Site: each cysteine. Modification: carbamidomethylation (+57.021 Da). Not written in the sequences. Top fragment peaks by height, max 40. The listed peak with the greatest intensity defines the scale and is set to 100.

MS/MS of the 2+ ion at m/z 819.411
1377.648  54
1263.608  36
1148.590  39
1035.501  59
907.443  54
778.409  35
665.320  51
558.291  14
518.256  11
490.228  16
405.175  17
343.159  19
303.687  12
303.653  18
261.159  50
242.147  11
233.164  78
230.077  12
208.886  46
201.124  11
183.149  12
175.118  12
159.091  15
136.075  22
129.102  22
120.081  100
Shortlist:
1. FLNDLQELFLRDD | confident, 99%
Mods: none | Chemical formula: C74H112N18O24 | Theoretical neutral mass: 1636.8097 Da | Observed mass: 1636.807 Da | Residues the ladder does not order: F1-L2, R11-D13
Annotation: immonium F 120.081, a2 233.164, y8 1035.501, y11 1377.648, y7 907.443, y5 665.320, b2 261.159, y9 1148.590, y10 1263.608, y6 778.409, internal-LND 343.159, y3 405.175, b4 490.228, internal-ND 230.077, internal-LQ 242.147, y4 518.256

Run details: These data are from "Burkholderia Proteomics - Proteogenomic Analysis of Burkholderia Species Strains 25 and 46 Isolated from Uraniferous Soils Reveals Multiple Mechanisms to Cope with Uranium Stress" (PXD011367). The biological source of the sample is Burkholderia sp. H5.7(2011). Sample conditions: strain: SRS-46; genome: SAMN08567954; material: cells; treatment: uranyl nitrate; dose: 1000 µM uranium; time: 1 day; medium: 4 M medium with 0.04% yeast extract. Cleavage enzyme: trypsin. Instrument: Q Exactive.